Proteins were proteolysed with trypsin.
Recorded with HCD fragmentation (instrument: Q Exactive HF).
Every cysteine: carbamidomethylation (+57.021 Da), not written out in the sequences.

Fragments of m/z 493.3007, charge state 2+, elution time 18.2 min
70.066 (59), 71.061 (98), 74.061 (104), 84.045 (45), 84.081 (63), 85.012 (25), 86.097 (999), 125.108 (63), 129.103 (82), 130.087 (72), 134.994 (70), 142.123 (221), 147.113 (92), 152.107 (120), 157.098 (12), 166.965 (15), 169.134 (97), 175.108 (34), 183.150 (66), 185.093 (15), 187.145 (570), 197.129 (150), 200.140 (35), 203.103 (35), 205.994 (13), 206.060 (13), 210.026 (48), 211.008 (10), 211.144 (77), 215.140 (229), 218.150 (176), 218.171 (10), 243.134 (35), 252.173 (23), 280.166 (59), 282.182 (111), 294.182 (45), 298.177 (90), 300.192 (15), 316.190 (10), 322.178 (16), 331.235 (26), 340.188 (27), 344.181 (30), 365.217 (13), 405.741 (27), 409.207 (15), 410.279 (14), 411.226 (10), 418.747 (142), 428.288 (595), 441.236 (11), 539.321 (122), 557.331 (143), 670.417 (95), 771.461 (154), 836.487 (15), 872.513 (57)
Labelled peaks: imm(L/I) = 86.097, y4 = 428.288, a2 = 187.145, b2 = 215.140, y2 = 218.150, y7 = 771.461, b2-H2O = 197.129, y5 = 557.331, y5-H2O = 539.321, int. PLA = 282.182, imm(T) = 74.061, y6 = 670.417, y1 = 147.113, b3-H2O = 298.177, y1-H2O = 129.103, int. PL = 211.144, y1-NH3 = 130.087, int. PL-CO = 183.150, imm(K-NH3) = 84.081, imm(P) = 70.066, y8 = 872.513, imm(E-H2O) = 84.045, int. TT = 203.103, int. IE = 243.134, y2-H2O = 200.140, int. TT-CO = 175.108, int. TIE = 344.181, int. IEP = 340.188, y3 = 331.235, int. IEP-H2O = 322.178, int. TT-H2O = 185.093, y4-H2O = 410.279, int. TIEP = 441.236, int. EPLA = 411.226, b3 = 316.190
Candidate: LTTIEPLAK (99%)
Error: +1.3 ppm
Measured neutral mass: 984.587 Da
Residues whose order the peaks leave open: none